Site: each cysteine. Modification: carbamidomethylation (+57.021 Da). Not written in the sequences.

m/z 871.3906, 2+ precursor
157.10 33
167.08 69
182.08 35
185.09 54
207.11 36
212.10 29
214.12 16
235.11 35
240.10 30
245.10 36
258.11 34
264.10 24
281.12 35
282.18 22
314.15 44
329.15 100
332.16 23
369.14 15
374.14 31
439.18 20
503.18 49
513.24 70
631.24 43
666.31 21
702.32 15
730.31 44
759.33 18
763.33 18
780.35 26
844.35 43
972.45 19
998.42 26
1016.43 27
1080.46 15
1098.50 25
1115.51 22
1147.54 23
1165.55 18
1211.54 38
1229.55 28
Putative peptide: EQKPM[+15.9949]EEQVNPSFY
P(correct): 0.99
Molecular formula: C76H112N18O27S | Monoisotopic mass: 1740.7665 Da | Precursor mass error: +0.1 ppm | Matched intensity: 52% | Taxon: Caenorhabditis elegans | Specificity: one end was not made by the enzyme | Order taken from the database: E1-Q2, K3-E6, E7-Q8, P11-S12
Peak assignments:
  329.15 y2
  513.24 y4
  503.18 internal PM[+15.9949]EE
  314.15 internal PSF-H2O
  730.31 internal PM[+15.9949]EEQV
  631.24 internal PM[+15.9949]EEQ
  1211.54 b10-H2O
  182.08 y1
  258.11 b2
  374.14 internal PM[+15.9949]E
  240.10 b2-H2O
  1229.55 b10
  1016.43 b8
  998.42 b8-H2O
  332.16 internal PSF
  1115.51 b9
  1165.55 b10-CH4SO
  759.33 b6

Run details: Organism(s): Caenorhabditis elegans. Sample conditions: strain: syp-4::ha(ie29); gfp::cosa-1(meIs8); genotype: HA-tagged SYP-4, GFP-tagged COSA-1; material: meiotic nuclei from germline; time: young adult (48 hours after L1); medium: peptone-enriched nematode growth medium with E. coli OP50; treatment: bait: anti-HA antibody (SYP-4::HA); extract: anti-HA immunoprecipitation, in-gel digestion. The digestion used chymotrypsin.